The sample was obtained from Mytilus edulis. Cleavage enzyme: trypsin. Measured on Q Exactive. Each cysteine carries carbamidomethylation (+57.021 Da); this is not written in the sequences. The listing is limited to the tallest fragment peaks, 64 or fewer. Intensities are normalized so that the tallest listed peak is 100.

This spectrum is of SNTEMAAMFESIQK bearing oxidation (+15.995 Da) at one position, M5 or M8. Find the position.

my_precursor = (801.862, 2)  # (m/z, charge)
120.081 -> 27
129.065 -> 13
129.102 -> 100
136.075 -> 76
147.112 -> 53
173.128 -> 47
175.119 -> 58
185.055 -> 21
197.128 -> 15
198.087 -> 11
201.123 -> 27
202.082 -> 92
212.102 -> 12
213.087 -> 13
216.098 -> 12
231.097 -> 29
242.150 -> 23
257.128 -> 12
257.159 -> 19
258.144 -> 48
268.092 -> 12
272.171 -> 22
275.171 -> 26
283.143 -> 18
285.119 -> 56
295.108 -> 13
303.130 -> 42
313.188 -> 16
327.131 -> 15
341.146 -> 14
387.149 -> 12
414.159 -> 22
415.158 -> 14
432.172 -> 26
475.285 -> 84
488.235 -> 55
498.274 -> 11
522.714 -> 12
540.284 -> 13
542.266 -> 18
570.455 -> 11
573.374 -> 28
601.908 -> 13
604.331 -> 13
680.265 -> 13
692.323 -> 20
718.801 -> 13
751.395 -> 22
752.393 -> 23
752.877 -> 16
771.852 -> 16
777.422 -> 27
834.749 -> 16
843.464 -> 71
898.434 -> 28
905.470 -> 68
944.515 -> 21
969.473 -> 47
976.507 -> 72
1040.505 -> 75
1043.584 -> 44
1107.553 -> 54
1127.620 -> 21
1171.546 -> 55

The site that agrees with y7 at 898.434, y8 at 969.473 and y9 at 1040.505 is M8 and not M5. Site: M8. Peptide: SNTEMAAM[Oxidation]FESIQK.

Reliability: 0.99
Identified fragments:
ion	m/z
immonium F	120.081
y1-H2O	129.102
y1	147.112
b2-NH3	185.055
b2	202.082
y2-H2O	257.159
y2-NH3	258.144
y2	275.171
b3-H2O	285.119
b3	303.130
b4-H2O	414.159
b4	432.172
y4	475.285
y5	604.331
y12-H2O++	692.323
y6	751.395
y7	898.434
y8-CH4SO	905.470
y8	969.473
y9-CH4SO	976.507
y9	1040.505
y10-CH4SO	1107.553
y10	1171.546
Probable co-eluting peptide: QLAVM[Oxidation]VTPGVSQSLR (2+), giving y1 175.119, b2 242.150, b3 313.188, y8 843.464, y9 944.515, y10 1043.584